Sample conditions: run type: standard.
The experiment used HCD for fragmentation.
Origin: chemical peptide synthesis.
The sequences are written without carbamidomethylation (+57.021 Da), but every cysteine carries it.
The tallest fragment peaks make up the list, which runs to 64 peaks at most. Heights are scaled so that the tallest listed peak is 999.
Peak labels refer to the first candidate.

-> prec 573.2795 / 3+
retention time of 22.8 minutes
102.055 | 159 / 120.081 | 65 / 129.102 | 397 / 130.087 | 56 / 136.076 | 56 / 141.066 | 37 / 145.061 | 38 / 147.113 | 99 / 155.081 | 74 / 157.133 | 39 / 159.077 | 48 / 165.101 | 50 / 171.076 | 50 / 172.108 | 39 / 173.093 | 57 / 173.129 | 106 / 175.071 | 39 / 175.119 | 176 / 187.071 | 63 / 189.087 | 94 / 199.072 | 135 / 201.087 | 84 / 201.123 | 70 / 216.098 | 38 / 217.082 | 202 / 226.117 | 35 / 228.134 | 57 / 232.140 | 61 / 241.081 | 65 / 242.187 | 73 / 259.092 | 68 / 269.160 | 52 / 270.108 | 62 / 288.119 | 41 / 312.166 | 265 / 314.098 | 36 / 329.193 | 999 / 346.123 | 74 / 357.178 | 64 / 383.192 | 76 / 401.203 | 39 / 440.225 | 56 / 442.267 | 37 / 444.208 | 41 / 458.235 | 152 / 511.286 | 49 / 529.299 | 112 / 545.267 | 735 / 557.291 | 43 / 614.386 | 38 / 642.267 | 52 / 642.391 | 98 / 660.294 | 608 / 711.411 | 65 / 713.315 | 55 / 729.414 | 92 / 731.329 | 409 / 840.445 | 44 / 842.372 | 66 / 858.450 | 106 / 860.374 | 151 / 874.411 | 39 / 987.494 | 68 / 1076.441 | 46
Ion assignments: 175.119 is y1, 232.140 is y2, 329.193 is y3, 165.101 is y3++, 458.235 is y4, 545.267 is y5, 660.294 is y6, 731.329 is y7, 860.374 is y8, 1076.441 is y10, 242.187 is b2, 442.267 is b4, 529.299 is b5, 642.391 is b6, 729.414 is b7, 858.450 is b8, 987.494 is b9, 312.166 is y3-NH3, 440.225 is y4-H2O, 713.315 is y7-H2O, 842.372 is y8-H2O, 511.286 is b5-H2O, 711.411 is b7-H2O, 840.445 is b8-H2O, 614.386 is a6, 155.081 is int. PG, 159.077 is int. AD-CO, 173.093 is int. AE-CO, 173.129 is int. SI-CO, 187.071 is int. AD, 189.087 is int. ES-CO, 199.072 is int. ES-H2O, 201.087 is int. AE, 201.123 is int. SI, 217.082 is int. ES, 241.081 is int. EE-H2O, 259.092 is int. EE, 270.108 is int. AES-H2O, 288.119 is int. AES, 346.123 is int. SEE, 401.203 is int. AESI, 102.055 is imm. E
Putative IDs:
#1 LKAESISEEADSEPGR - confident, 98%
Modified residues: none; Elemental formula: C70H116N20O30; Matched intensity: 81%; Measured neutral mass: 1716.817 Da; Residues the ladder does not order: L1-K2, A3-E4